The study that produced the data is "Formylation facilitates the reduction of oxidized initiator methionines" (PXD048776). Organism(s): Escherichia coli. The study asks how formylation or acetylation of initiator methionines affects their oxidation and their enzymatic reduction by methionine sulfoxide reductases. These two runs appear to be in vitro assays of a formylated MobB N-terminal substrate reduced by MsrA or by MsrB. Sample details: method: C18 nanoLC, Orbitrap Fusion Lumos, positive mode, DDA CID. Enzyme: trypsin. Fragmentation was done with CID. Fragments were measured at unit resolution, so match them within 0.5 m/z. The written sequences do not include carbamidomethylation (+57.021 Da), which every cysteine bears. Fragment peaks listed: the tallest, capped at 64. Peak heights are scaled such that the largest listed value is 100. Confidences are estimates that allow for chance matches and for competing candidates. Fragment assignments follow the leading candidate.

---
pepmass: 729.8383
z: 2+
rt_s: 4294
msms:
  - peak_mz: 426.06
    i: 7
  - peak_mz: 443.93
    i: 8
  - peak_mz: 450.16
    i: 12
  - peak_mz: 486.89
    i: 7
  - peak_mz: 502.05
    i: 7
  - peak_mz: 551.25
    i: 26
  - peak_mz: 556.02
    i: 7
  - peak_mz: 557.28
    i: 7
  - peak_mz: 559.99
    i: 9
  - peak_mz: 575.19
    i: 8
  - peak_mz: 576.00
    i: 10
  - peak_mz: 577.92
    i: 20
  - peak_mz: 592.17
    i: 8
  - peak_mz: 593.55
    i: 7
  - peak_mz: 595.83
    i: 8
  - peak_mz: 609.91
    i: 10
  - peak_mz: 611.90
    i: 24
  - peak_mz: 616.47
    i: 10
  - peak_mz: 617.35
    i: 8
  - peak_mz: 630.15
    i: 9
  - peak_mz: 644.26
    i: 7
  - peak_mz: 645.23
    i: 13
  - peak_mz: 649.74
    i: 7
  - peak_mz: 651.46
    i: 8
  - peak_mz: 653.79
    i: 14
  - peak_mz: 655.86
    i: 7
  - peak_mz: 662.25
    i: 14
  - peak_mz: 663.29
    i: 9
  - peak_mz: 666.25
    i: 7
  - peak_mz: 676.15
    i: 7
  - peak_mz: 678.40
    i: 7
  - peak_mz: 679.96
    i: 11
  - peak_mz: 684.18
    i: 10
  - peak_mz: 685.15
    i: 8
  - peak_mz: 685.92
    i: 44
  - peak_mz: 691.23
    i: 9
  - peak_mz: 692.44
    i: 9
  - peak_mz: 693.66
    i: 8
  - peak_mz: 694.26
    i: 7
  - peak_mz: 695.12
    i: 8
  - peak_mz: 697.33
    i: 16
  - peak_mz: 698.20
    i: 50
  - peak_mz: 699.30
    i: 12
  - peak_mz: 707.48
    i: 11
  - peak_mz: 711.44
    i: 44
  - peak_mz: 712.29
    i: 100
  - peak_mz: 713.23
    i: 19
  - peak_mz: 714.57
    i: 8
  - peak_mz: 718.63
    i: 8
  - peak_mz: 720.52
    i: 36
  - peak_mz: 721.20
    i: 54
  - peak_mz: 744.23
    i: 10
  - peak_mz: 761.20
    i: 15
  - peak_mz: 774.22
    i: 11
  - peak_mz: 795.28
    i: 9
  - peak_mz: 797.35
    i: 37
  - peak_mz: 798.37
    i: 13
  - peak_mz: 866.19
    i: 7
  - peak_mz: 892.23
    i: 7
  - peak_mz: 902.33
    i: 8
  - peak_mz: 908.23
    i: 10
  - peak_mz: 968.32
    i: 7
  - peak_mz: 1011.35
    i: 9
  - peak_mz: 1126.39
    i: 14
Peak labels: 450.16 (y3); 551.25 (y4); 698.20 (y5); 797.35 (y6); 1011.35 (y8); 1126.39 (y9); 662.25 (b6); 761.20 (b7); 908.23 (b8); 644.26 (b6-H2O); 645.23 (b6-NH3); 744.23 (b7-NH3); 721.20 (prec-H2O^2); 699.30 (y5+i); 798.37 (y6+i)
Matches:
1. M(+15.99)NADDVVFTFQR (99%)
Mods: oxidation on M1
Molecular formula: C63H95N17O21S
Calculated mass: 1457.6609 Da
Precursor mass error: +0.8 ppm
Bond coverage: 6 of 11
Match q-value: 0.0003
Protein: Probable ABC transporter periplasmic-binding protein SapA (sapA, Q47622)